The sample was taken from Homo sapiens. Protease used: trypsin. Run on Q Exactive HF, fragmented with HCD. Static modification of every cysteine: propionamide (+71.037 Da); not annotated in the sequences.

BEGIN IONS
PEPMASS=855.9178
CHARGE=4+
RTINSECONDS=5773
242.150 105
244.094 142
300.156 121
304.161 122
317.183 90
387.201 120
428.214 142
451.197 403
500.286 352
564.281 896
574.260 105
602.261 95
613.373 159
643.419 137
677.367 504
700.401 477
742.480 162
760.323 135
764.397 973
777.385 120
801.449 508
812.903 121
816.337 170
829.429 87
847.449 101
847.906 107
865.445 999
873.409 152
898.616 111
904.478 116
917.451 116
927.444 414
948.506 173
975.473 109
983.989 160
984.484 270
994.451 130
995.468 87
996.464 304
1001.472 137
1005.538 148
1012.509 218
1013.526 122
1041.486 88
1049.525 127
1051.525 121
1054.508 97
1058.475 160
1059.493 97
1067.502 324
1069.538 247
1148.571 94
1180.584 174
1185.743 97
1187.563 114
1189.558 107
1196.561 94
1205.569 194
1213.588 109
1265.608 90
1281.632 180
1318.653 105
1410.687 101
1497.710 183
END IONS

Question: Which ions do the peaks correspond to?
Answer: internal-LQ = 242.150 | internal-DQ = 244.094 | b3 = 300.156 | y2 = 304.161 | y3-CH4SO = 387.201 | b4 = 428.214 | y3 = 451.197 | y4-CH4SO = 500.286 | y4 = 564.281 | b5 = 602.261 | y5 = 677.367 | y6-CH4SO = 700.401 | b7 = 760.323 | y6 = 764.397 | y7-CH4SO = 801.449 | y7 = 865.445 | b8 = 873.409 | b9 = 1001.472 | y9-CH4SO = 1005.538 | y8 = 1012.509 | y9-H2O = 1051.525 | y9 = 1069.538 | y11-NH3 = 1196.561 | b11 = 1205.569 | y11 = 1213.588 | y24-H2O 2+ = 1265.608 | b12 = 1318.653

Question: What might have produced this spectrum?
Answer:
- LADQCTGLQGFLVFHSFGGGTGSGFTSLLM[Oxidation]ER (prob. 99%)

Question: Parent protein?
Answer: Tubulin alpha-1A chain (TUBA1A, Q71U36), residues 125 to 156 (other genes whose proteins hold it: 2).

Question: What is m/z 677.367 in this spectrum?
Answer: The peak at m/z 677.367 belongs to y5, i.e. the last 5 residues (LLMER), charge 1+.

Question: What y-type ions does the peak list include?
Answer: y2, y3, y4, y5, y6, y7, y8, y9 and y11.

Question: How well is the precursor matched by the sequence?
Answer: The computed m/z is 855.9142; the error is therefore +4.2 ppm.